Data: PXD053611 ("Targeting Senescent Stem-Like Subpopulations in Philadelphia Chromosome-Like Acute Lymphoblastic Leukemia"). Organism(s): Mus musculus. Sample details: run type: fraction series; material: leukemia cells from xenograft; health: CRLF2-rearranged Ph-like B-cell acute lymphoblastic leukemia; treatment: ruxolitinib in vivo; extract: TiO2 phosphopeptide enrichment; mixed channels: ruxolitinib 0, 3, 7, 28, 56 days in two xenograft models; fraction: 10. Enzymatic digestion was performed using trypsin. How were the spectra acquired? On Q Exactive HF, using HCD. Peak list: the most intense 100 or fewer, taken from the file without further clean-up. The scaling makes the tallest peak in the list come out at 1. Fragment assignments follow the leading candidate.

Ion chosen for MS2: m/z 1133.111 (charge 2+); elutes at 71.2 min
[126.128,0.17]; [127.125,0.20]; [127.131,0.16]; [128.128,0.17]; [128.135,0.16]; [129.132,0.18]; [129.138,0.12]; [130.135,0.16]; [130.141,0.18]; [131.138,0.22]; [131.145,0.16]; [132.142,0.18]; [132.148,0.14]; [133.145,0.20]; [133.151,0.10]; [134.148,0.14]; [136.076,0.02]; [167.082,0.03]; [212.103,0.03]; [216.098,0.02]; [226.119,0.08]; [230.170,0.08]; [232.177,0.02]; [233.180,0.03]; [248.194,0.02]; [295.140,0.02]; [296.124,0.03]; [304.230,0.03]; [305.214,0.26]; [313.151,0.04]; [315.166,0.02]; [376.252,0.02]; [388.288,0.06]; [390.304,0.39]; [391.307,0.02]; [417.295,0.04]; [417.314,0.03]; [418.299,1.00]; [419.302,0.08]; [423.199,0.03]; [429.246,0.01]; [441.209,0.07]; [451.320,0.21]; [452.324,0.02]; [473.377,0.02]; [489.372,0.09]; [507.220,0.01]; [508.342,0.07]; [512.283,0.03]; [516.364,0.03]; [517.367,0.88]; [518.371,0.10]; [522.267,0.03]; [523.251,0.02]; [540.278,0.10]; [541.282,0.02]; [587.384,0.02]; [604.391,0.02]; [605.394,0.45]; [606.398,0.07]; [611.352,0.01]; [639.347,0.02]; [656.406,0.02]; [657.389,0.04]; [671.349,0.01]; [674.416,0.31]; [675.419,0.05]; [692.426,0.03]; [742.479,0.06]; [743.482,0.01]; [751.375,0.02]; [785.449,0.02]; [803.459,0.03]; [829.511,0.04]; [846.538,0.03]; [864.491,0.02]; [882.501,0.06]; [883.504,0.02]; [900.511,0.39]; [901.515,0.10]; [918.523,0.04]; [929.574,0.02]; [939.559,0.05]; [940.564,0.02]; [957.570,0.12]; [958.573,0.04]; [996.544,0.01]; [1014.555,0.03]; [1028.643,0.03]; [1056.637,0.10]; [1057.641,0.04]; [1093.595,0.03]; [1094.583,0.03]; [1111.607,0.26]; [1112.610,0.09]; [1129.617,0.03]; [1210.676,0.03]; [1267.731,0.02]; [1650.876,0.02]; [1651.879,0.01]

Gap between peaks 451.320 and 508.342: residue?
A residue mass of 57.021, that of glycine (G), matches the observed gap of 57.022.

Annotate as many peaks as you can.
451.320 [y_1 +K[TMTpro]], 508.342 [y_2 +G], 605.394 [y_3 +P], 418.299 [b_1 +[TMTpro]-I], 517.367 [b_2 +V], 742.479 [b_4 +PQ], 829.511 [b_5 +S], 957.570 [b_6 +Q], 1056.637 [b_7 +V], 1267.731 [b_9 +PN], 587.384 [y_3-H2O], 674.416 [y_4-H3PO4], 803.459 [y_5-H3PO4], 900.511 [y_6-H3PO4], 1014.555 [y_7-H3PO4], 1111.607 [y_8-H3PO4], 1210.676 [y_9-H3PO4], 1650.876 [y_13-H3PO4], 939.559 [b_6-H2O], 390.304 [a_1], 489.372 [a_2], 929.574 [a_6], 1028.643 [a_7], 212.103 [internal-PN], 216.098 [internal-QS], 226.119 [internal-PQ], 295.140 [internal-PQS-H2O], 313.151 [internal-PQS], 315.166 [internal-SQV], 441.209 [internal-PQSQ], 540.278 [internal-PQSQV], 305.214 [intact tag], 126.128 [tag reporter], 127.125 [tag reporter], 127.131 [tag reporter], 128.128 [tag reporter], 128.135 [tag reporter], 129.132 [tag reporter], 129.138 [tag reporter], 130.135 [tag reporter], 130.141 [tag reporter], 131.138 [tag reporter], 131.145 [tag reporter], 132.142 [tag reporter], 132.148 [tag reporter], 133.145 [tag reporter], 133.151 [tag reporter], 134.148 [tag reporter], 391.307 [a_1 isotope], 419.302 [b_1 isotope], 452.324 [y_1 isotope], 518.371 [b_2 isotope], 541.282 [internal-PQSQV isotope], 606.398 [y_3 isotope], 675.419 [y_4-H3PO4 isotope], 743.482 [b_4 isotope], 901.515 [y_6-H3PO4 isotope], 940.564 [b_6-H2O isotope], 958.573 [b_6 isotope], 1057.641 [b_7 isotope], 1112.610 [y_8-H3PO4 isotope], 1651.879 [y_13-H3PO4 isotope]

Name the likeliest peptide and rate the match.
[TMTpro]-IVPQSQVPNPES[Phospho]PGK[TMTpro]
Reliability: very strong

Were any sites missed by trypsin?
No missed sites.